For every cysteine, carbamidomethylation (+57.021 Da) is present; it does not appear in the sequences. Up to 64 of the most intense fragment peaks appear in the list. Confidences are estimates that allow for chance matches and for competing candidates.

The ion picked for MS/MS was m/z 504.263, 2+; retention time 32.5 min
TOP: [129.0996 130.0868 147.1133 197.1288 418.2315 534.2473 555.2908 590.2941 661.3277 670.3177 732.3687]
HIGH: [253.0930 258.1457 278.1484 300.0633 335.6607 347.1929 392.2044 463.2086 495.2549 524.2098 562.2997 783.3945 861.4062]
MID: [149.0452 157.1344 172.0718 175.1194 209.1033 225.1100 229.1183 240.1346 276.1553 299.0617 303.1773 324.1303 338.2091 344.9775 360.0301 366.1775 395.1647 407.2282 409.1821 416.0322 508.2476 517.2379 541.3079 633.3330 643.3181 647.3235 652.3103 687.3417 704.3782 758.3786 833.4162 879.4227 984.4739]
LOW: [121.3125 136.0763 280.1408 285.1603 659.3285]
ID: [-17.0265]-QLLDHAAEK
How sure: almost certain
Modified residues: cyclisation to pyroglutamate on the N-terminus
Chemical formula: C44H70N12O15
Calculated monoisotopic mass: 1006.5084 Da
Explained intensity: 73%
Bonds covered: 7 of 8
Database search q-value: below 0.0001
Protein: Fructose-1,6-bisphosphate aldolase (fbaA, Q578Z2)
Organism: Brucella abortus
Precursor neutral mass: 1006.511 Da
Stretches of unproven order: Q1-L2
Fragment ions:
- 130.0868: y1-NH3
- 147.1133: y1
- 197.1288: a2
- 209.1033: int(HA)
- 229.1183: int(LD)
- 253.0930: int(DH)
- 258.1457: y2-H2O
- 276.1553: y2
- 278.1484: y5++
- 280.1408: int(HAA)
- 324.1303: int(DHA)
- 335.6607: y6++
- 338.2091: b3
- 347.1929: y3
- 366.1775: int(LDH)
- 392.2044: y7++
- 395.1647: int(DHAA)
- 409.1821: int(HAAE)
- 418.2315: y4
- 495.2549: precursor-H2O++
- 555.2908: y5
- 562.2997: a5
- 590.2941: b5
- 633.3330: a6
- 643.3181: b6-H2O
- 652.3103: y6-H2O
- 661.3277: b6
- 670.3177: y6
- 704.3782: a7
- 732.3687: b7
- 783.3945: y7
- 833.4162: a8
- 861.4062: b8

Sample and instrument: The sample was sourced from Brucella abortus. Sample conditions: strain: 104-M; material: cells. Protease for the digest: trypsin. Measurements were performed with Q Exactive as the instrument.